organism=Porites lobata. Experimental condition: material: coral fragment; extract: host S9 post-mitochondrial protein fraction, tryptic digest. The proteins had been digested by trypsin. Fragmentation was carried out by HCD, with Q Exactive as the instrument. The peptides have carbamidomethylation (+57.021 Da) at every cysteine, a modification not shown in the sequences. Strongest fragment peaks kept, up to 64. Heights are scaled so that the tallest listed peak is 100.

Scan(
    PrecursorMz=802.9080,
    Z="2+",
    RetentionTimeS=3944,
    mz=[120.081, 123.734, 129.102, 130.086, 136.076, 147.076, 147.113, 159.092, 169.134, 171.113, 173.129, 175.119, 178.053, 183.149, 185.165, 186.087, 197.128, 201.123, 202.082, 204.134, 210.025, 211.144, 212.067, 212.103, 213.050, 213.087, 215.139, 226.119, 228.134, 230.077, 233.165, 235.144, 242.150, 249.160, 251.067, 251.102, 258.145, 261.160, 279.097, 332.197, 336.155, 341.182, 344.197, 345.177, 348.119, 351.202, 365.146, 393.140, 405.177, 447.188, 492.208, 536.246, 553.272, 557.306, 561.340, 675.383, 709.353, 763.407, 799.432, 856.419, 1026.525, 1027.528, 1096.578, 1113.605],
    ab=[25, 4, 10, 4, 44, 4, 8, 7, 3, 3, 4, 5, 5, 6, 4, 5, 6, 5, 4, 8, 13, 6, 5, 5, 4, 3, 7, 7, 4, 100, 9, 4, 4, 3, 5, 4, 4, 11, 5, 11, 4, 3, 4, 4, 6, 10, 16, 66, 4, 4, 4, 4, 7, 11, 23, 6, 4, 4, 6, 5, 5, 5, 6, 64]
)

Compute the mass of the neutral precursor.
Subtract 1.00728 from the m/z and multiply the result by 2: 1603.801 Da.

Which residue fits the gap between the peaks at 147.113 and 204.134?
A difference of 57.021 is observed; it matches glycine (G), residue mass 57.021.

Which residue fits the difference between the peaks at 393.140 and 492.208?
The separation is 99.068, consistent with valine (V) at residue mass 99.068.

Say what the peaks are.
147.11 → y1 +K
204.13 → y2 +G
351.20 → y3 +F
561.34 → y5 +PI
675.38 → y6 +N
1113.61 → y10
557.31 → y10^2
230.08 → b2 +DN
393.14 → b3 +Y
492.21 → b4 +V
129.10 → y1-H2O
130.09 → y1-NH3
1096.58 → y10-NH3
212.07 → b2-H2O
213.05 → b2-NH3
202.08 → a2
365.15 → a3
169.13 → int. VP-CO
183.15 → int. PI-CO
197.13 → int. VP
211.14 → int. PI
212.10 → int. PN
228.13 → int. NL
233.17 → int. IF-CO
261.16 → int. IF
553.27 → int. PNNLN
120.08 → imm. F
136.08 → imm. Y

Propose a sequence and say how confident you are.
DNYVPNNLNPIFGK
Est. probability: 99%